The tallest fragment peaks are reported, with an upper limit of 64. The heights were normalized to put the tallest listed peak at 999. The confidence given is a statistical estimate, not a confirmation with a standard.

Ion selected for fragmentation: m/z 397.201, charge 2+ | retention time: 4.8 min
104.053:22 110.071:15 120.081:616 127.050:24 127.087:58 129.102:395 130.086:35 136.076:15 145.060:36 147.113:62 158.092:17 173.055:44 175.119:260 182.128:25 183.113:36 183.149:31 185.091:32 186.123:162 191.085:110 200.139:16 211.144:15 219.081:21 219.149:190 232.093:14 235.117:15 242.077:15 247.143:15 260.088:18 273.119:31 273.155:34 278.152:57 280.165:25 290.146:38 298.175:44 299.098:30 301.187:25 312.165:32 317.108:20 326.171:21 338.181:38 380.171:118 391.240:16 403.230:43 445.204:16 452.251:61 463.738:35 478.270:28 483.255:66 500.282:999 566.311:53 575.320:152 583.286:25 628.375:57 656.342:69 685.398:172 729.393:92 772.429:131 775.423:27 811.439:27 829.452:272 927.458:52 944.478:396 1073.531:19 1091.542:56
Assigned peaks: {"M immonium": 104.053, "y1-H2O": 129.102, "y1-NH3": 130.086, "y1": 147.113, "a2": 191.085, "b2": 219.081, "y2": 278.152, "y3": 391.240, "b5-CH4SO": 452.251, "y4": 478.270, "y5": 575.320}
Proposed sequence: M[+15.9949]APSIMK
Conf.: 0.80
Close rivals: SMPSMLK [0.05]
Another sequence also explains some of the peaks.
Measured neutral mass: 792.387 Da

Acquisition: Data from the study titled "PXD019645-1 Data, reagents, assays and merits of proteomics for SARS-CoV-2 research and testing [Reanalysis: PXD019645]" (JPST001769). Cleaved with trypsin. MS used: Orbitrap Fusion Lumos.